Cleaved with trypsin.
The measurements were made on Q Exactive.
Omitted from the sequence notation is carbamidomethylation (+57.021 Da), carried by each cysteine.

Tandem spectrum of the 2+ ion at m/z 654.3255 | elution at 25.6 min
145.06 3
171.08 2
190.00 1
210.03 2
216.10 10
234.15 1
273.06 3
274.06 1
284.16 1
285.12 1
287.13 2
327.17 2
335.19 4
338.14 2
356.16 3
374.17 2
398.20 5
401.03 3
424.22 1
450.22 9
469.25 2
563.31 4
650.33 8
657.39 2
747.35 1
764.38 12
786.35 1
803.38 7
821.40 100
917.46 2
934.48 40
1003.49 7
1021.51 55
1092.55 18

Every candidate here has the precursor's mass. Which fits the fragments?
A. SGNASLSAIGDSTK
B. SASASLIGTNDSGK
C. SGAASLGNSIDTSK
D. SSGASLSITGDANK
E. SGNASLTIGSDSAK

SGAASLGNSIDTSK, labeled C.

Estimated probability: 0.99
What each peak is: 145.06 is b2, 216.10 is b3, 234.15 is y2, 287.13 is b4, 335.19 is y3, 356.16 is b5-H2O, 374.17 is b5, 450.22 is y4, 563.31 is y5, 650.33 is y6, 747.35 is y7-NH3, 764.38 is y7, 821.40 is y8, 917.46 is y9-NH3, 934.48 is y9, 1021.51 is y10, 1092.55 is y11